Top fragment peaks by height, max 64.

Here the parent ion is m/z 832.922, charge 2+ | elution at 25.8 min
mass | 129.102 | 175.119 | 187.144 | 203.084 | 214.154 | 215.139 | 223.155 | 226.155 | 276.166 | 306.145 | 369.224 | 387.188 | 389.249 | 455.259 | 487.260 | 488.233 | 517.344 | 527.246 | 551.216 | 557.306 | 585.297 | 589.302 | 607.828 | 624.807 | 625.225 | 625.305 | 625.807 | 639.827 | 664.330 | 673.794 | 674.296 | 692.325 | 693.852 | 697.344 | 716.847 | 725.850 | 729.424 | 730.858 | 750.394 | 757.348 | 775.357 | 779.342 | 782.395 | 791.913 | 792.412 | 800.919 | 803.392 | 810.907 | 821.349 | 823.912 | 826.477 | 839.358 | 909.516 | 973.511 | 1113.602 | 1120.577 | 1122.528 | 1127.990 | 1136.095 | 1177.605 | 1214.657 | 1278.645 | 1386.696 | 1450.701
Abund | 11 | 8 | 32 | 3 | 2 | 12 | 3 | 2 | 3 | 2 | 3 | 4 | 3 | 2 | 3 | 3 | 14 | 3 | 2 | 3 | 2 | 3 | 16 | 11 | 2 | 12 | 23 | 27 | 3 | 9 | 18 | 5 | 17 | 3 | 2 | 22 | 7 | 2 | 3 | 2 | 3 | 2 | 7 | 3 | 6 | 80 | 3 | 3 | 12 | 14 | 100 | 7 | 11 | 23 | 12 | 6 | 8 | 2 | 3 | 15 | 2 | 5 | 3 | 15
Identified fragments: 175.119 is y1, 187.144 is a2, 215.139 is b2, 276.166 is y2, 306.145 is internal-TGF, 387.188 is b4, 389.249 is y3, 455.259 is y8-CH4SO^2, 487.260 is y8^2, 488.233 is b5, 517.344 is y4, 527.246 is b6-H2O, 557.306 is y10-CH4SO^2, 589.302 is y10^2, 607.828 is y11-CH4SO^2, 639.827 is y11^2, 664.330 is a7, 692.325 is b7, 693.852 is y13-CH4SO^2, 697.344 is y12^2, 716.847 is y13-H2O^2, 725.850 is y13^2, 729.424 is y6, 750.394 is y14-CH4SO^2, 775.357 is b8-CH4SO, 782.395 is y14^2, 800.919 is parent-CH4SO^2, 821.349 is b8-H2O, 823.912 is parent-H2O^2, 826.477 is y7, 839.358 is b8, 909.516 is y8-CH4SO, 973.511 is y8, 1113.602 is y10-CH4SO, 1120.577 is y9, 1177.605 is y10, 1214.657 is y11-CH4SO, 1278.645 is y11, 1386.696 is y13-CH4SO, 1450.701 is y13
Peptide candidates:
- TLGDTGFM[Oxidation]PPDKITR 99%
Chemical formula: C72H117N19O24S
Calculated monoisotopic mass: 1663.8240 Da
Explained intensity: 79%
Source protein: Serine/threonine-protein phosphatase PGAM5, mitochondrial (PGAM5, Q96HS1)
Position in protein: 274-288
Taxon: Homo sapiens
Precursor neutral mass: 1663.829 Da

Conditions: Sample: Homo sapiens. Sample details: strain: HEK293T; material: cells. The protease here was trypsin. Fragmentation method: HCD.